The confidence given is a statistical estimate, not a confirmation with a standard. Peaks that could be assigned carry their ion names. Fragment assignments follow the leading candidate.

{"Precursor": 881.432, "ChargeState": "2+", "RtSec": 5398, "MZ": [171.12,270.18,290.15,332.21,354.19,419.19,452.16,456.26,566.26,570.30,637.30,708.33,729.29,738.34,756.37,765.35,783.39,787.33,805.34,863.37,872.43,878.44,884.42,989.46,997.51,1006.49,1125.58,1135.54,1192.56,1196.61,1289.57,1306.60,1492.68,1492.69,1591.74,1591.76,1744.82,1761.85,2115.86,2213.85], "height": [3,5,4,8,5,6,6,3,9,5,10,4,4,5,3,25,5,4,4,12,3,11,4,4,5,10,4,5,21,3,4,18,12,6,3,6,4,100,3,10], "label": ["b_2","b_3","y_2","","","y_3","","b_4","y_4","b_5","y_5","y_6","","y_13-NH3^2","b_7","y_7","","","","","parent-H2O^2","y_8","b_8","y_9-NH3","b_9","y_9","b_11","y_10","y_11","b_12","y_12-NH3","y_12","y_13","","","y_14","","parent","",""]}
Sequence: AVVWNGEQLGAAFEDR [secure, 99%]
Mods: none
Bond coverage: 13 of 15
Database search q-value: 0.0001
Neutral mass: 1760.849 Da

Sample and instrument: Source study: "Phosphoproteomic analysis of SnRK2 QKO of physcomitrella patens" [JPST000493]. Phosphopeptide analysis by LC-MS/MS on a TripleTOF 5600; identification with Mascot and label-free quantification with Skyline. Sample conditions: organism: Physcomitrella patens. Proteins were subjected to digestion with trypsin. Spectrometer: TripleTOF 5600.